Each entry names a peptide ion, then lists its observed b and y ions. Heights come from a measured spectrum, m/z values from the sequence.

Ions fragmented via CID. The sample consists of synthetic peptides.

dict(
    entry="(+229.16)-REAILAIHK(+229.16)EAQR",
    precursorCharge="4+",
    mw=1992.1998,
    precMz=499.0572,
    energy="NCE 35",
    mz_values=[175.12, 193.64, 258.16, 293.68, 303.18, 333.20, 350.22, 370.89, 374.21, 378.57, 386.27, 394.57, 406.76, 430.76, 432.26, 442.28, 469.96, 503.26, 515.31, 540.67, 555.83, 564.35, 567.35, 586.35, 591.35, 607.04, 647.89, 699.44, 704.44, 739.95, 804.48, 812.52, 846.02, 860.52, 883.56, 996.64, 997.57],
    intensity_values=[0.08, 0.05, 0.09, 0.09, 0.03, 0.10, 0.10, 0.04, 0.28, 0.02, 0.04, 0.03, 0.21, 0.14, 0.03, 0.54, 0.04, 0.07, 0.02, 0.84, 0.17, 0.28, 0.12, 0.03, 0.48, 1.00, 0.36, 0.05, 0.14, 0.17, 0.05, 0.04, 0.01, 0.01, 0.15, 0.09, 0.05],
    assignment=["y1", "b1++", "b2++", "b3++", "y2", "y6+++", "b4++", "y7+++", "y3", "b8+++", "b1", "y8+++", "b5++", "y5++", "y9+++", "b6++", "y10+++", "y4", "b2", "b10+++", "y7++", "b11+++", "b8++", "b3", "y8++", "b12+++", "y9++", "b4", "y10++", "y11++", "y12++", "b5", "b11++", "y5", "b6", "b7", "y6"]
)

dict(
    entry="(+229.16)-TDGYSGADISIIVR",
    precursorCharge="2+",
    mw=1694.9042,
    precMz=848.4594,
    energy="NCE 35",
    mz_values=[331.22, 387.27, 446.24, 500.36, 503.27, 587.39, 666.33, 683.35, 700.47, 753.36, 810.38, 815.50, 881.42, 886.54, 943.56, 996.45, 1030.59, 1109.53, 1193.65, 1196.56, 1250.67, 1309.65, 1365.70, 1422.73, 1521.80],
    intensity_values=[0.05, 0.02, 0.45, 0.02, 0.05, 0.05, 0.14, 0.02, 1.00, 0.10, 0.06, 0.07, 0.09, 0.03, 0.12, 0.97, 0.16, 0.07, 0.06, 0.08, 0.57, 0.07, 0.09, 0.07, 0.07],
    assignment=["b1", "y3", "b2", "y4", "b3", "y5", "b4", "y13++", "y6", "b5", "b6", "y7", "b7", "y8", "y9", "b8", "y10", "b9", "y11", "b10", "y12", "b11", "y13", "b12", "b13"]
)

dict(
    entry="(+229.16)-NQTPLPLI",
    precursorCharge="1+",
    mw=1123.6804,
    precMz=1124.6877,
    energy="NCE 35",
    mz_values=[342.24, 344.21, 472.27, 552.38, 573.32, 653.42, 670.37, 781.48, 783.46, 880.51, 993.59],
    intensity_values=[0.02, 0.05, 0.20, 0.03, 0.60, 0.03, 0.03, 0.01, 1.00, 0.04, 0.60],
    assignment=["y3", "b1", "b2", "y5", "b3", "y6", "b4", "y7", "b5", "b6", "b7"]
)

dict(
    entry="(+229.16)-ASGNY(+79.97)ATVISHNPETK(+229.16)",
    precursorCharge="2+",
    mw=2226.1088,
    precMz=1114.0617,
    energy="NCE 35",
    mz_values=[376.28, 388.24, 445.26, 477.32, 559.30, 577.82, 606.37, 627.36, 677.88, 703.42, 705.83, 713.40, 762.86, 802.33, 811.38, 817.46, 834.91, 873.37, 875.90, 891.93, 920.45, 926.43, 954.52, 963.96, 974.42, 1041.55, 1073.49, 1154.64, 1186.57, 1253.71, 1273.60, 1354.75, 1410.66, 1425.79, 1524.70, 1668.82, 1750.80, 1782.86, 1839.88, 1851.85, 1926.92],
    intensity_values=[0.19, 0.03, 0.02, 0.22, 0.07, 0.01, 0.04, 0.03, 0.01, 1.00, 0.22, 0.03, 0.03, 0.11, 0.02, 0.51, 0.01, 0.12, 0.04, 0.05, 0.05, 0.03, 0.23, 0.18, 0.08, 0.92, 0.38, 0.57, 0.63, 0.16, 0.03, 0.13, 0.13, 0.10, 0.63, 0.04, 0.13, 0.02, 0.05, 0.06, 0.05],
    assignment=["y1", "b2", "b3", "y2", "b4", "y8++", "y3", "y9++", "y10++", "y4", "b11++", "y11++", "b12++", "b5", "b13++", "y5", "y12++", "b6", "b14++", "y13++", "y14++", "b15++", "y6", "y15++", "b7", "y7", "b8", "y8", "b9", "y9", "b10", "y10", "b11", "y11", "b12", "y12", "b14", "y13", "y14", "b15", "y15"]
)

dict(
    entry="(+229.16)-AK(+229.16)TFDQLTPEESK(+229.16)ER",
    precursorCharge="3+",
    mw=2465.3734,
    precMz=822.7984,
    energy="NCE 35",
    mz_values=[301.21, 329.74, 374.73, 380.26, 439.25, 453.79, 503.77, 511.31, 552.30, 575.34, 602.82, 631.88, 658.47, 659.36, 661.42, 682.40, 723.39, 748.45, 759.51, 780.91, 795.45, 854.44, 859.97, 877.49, 904.97, 906.58, 1006.54, 1021.61, 1082.12, 1083.59, 1103.59, 1146.64, 1149.67, 1204.64, 1262.75, 1317.72, 1363.80, 1445.78, 1560.81, 1589.89, 1718.94],
    intensity_values=[0.01, 0.01, 0.11, 0.02, 0.14, 0.04, 0.02, 1.00, 0.34, 0.67, 0.13, 0.48, 0.05, 0.10, 0.03, 0.54, 0.86, 0.13, 0.04, 0.02, 0.04, 0.02, 0.04, 0.10, 0.04, 0.03, 0.03, 0.97, 0.05, 0.08, 0.81, 0.62, 0.08, 0.21, 0.05, 0.05, 0.10, 0.14, 0.01, 0.03, 0.03],
    assignment=["b1", "b2++", "y4++", "b3++", "y5++", "b4++", "y6++", "b5++", "y7++", "b6++", "y8++", "b7++", "b2", "y9++", "y3", "b8++", "y10++", "y4", "b3", "y11++", "b10++", "y12++", "b11++", "y5", "y13++", "b4", "y6", "b5", "b13++", "y14++", "y7", "b14++", "b6", "y8", "b7", "y9", "b8", "y10", "y11", "b10", "b11"]
)

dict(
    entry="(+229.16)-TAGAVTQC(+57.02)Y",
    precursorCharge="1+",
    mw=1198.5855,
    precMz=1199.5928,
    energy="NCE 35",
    mz_values=[342.11, 402.26, 459.28, 470.17, 530.31, 571.22, 629.38, 670.29, 730.43, 741.32, 798.35, 858.49, 869.38, 1018.52],
    intensity_values=[0.02, 0.15, 0.30, 0.02, 0.81, 0.03, 1.00, 0.02, 0.69, 0.01, 0.02, 0.82, 0.07, 0.89],
    assignment=["y2", "b2", "b3", "y3", "b4", "y4", "b5", "y5", "b6", "y6", "y7", "b7", "y8", "b8"]
)

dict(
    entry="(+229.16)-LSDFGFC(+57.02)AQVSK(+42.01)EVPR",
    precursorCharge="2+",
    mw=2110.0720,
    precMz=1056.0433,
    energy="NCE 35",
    mz_values=[343.25, 371.24, 430.29, 500.28, 528.30, 545.31, 670.39, 692.38, 749.40, 757.42, 856.49, 870.93, 896.47, 968.99, 984.55, 1127.54, 1215.61, 1255.60, 1354.67, 1362.68, 1419.70, 1441.70, 1566.77, 1611.80, 1681.80, 1740.85, 1768.83, 1839.91, 1936.97],
    intensity_values=[0.09, 0.10, 0.05, 0.03, 0.02, 1.00, 0.05, 0.15, 0.14, 0.25, 0.16, 0.01, 0.23, 0.03, 0.11, 0.12, 0.25, 0.22, 0.26, 0.14, 0.34, 0.05, 0.86, 0.05, 0.08, 0.11, 0.21, 0.10, 0.04],
    assignment=["b1", "y3", "b2", "y4", "y9++", "b3", "y5", "b4", "b5", "y6", "y7", "b13++", "b6", "b15++", "y8", "b8", "y10", "b9", "b10", "y11", "y12", "b11", "y13", "b12", "y14", "b13", "y15", "b14", "b15"]
)

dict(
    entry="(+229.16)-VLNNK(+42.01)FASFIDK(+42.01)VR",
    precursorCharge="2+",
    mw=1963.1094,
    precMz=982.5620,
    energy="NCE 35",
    mz_values=[329.24, 442.32, 444.29, 529.81, 556.37, 559.32, 573.33, 670.41, 672.40, 703.41, 818.45, 819.47, 840.51, 906.50, 987.58, 1058.62, 1124.61, 1145.65, 1292.72, 1294.72, 1405.80, 1408.76, 1520.83, 1522.80, 1635.89, 1690.94, 1790.01],
    intensity_values=[0.29, 0.29, 0.96, 0.01, 0.25, 0.18, 0.05, 0.29, 0.14, 0.02, 0.01, 0.27, 0.70, 0.59, 0.30, 0.44, 1.00, 0.28, 0.17, 0.44, 0.26, 0.43, 0.91, 0.76, 0.94, 0.12, 0.23],
    assignment=["b1", "b2", "y3", "b7++", "b3", "y4", "b8++", "b4", "y5", "b10++", "y13++", "y6", "b5", "y7", "b6", "b7", "y9", "b8", "b9", "y10", "b10", "y11", "b11", "y12", "y13", "b12", "b13"]
)

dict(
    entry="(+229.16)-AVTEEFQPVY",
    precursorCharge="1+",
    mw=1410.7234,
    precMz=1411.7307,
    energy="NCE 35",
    mz_values=[400.28, 501.32, 630.37, 759.41, 906.48, 1034.54, 1131.59, 1230.66],
    intensity_values=[0.01, 0.03, 0.09, 0.24, 0.28, 1.00, 0.06, 0.32],
    assignment=["b2", "b3", "b4", "b5", "b6", "b7", "b8", "b9"]
)

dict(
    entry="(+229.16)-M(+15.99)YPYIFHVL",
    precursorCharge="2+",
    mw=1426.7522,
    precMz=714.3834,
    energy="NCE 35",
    mz_values=[231.17, 368.23, 377.21, 396.23, 515.30, 526.28, 540.27, 599.30, 628.38, 637.32, 648.84, 800.39, 888.50, 913.47, 1051.56, 1060.54, 1197.60],
    intensity_values=[0.01, 0.11, 0.02, 0.01, 0.08, 0.01, 0.04, 1.00, 0.03, 0.01, 0.99, 0.06, 0.03, 0.30, 0.02, 0.60, 0.04],
    assignment=["y2", "y3", "b1", "y6++", "y4", "y8++", "b2", "b7++", "y5", "b3", "b8++", "b4", "y7", "b5", "y8", "b6", "b7"]
)